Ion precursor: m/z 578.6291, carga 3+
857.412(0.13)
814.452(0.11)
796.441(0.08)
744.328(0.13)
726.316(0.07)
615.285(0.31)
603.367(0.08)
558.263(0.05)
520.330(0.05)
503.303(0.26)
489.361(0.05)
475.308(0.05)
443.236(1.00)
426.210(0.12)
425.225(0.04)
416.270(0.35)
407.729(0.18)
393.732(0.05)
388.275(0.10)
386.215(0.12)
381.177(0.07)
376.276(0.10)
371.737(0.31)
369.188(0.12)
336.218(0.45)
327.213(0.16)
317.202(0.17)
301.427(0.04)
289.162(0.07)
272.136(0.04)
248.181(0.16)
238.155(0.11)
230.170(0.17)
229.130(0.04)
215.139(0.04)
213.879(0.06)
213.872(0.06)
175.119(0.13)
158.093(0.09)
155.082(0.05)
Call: (tmt)-SVSM(ox)LDLQGDGPGGR [secure, 99%]
Modified residues: a TMT 6/10/11-plex tag on the N-terminus and oxidation on M4
Chemical formula: C68[13C]4H121N20[15N]O26S
Monoisotopic mass: 1732.8617 Da
Mass error: +2.2 ppm
Share of listed intensity explained: 59%
Backbone bonds with an ion: 9 of 14
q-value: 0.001
Measured neutral mass: 1732.865 Da
Order not fixed by the main ion series: M4-Q8
Peak identities: {"155.082": "internal GP", "158.093": "y1-NH3+", "175.119": "y1+", "230.170": "intact tag", "272.136": "y3-NH3+", "289.162": "y3+", "317.202": "b1+", "369.188": "y4-NH3+", "386.215": "y4+", "388.275": "a2+", "416.270": "b2+", "426.210": "y5-NH3+", "443.236": "y5+", "475.308": "a3+", "503.303": "b3+", "558.263": "y6+", "615.285": "y7+", "726.316": "y8-NH3+", "814.452": "b6-CH4SO+"}

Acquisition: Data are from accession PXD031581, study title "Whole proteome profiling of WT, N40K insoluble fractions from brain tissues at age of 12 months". organism=Mus musculus. Sample conditions: run type: fraction series; material: hippocampus; time: 12 months of age; extract: RIPA-insoluble fraction (8 M urea, 2% SDS); tmt mix: wild type and N40K transgenic; fraction: 32. Digestion enzyme: trypsin. For these measurements the instrument was Q Exactive HF and fragmentation was done by HCD.